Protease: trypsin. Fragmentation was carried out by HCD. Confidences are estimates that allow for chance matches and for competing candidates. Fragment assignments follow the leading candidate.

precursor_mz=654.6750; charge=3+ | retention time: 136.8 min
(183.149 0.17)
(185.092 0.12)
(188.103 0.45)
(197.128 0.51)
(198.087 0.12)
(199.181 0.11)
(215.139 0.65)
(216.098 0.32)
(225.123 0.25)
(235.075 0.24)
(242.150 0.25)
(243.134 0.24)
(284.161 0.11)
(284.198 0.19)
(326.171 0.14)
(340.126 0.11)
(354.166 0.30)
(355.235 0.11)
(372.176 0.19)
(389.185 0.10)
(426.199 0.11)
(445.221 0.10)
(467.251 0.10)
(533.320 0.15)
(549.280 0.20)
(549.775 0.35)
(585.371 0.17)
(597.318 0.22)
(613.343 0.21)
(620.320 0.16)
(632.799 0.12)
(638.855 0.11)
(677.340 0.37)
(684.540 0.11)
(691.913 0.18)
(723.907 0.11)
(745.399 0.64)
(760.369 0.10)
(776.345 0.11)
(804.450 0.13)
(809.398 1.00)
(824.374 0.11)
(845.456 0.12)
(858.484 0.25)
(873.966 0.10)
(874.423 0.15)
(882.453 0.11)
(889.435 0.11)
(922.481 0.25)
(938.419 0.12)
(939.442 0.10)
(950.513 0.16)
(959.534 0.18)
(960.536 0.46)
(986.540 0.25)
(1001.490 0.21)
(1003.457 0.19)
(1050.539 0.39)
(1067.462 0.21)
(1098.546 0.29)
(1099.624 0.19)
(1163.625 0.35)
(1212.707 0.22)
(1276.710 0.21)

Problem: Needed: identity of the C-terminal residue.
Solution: It is arginine (R).

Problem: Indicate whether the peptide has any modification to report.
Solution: Yes; oxidation on M17.

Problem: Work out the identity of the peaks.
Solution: a2 188.103, b2-18 198.087, b2 216.098, internal-AGI 242.150, internal-GIL 284.198, internal-IPD 326.171, internal-LIQ 355.235, y4-64 533.320, y4 597.318, y10^2+ 638.855, y12-64^2+ 691.913, y12^2+ 723.907, y6-64 745.399, y6 809.398, y15^2+ 845.456, y7-64 858.484, y16^2+ 873.966, y7 922.481, y8-64 986.540, y8 1050.539, y9-64 1099.624, y9 1163.625, y10-64 1212.707, y10 1276.710

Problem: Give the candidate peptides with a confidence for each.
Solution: NTGDGAGILIQIPDKFM(ox)R
Estimated probability: 0.99
Also possible: none found

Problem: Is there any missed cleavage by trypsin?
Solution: 1, C-terminal to K15.

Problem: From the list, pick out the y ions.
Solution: y4, y6, y7, y8, y9, y10, y12, y15 and y16.

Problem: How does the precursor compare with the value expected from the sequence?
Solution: Calculated m/z: 654.6753; error: -0.4 ppm.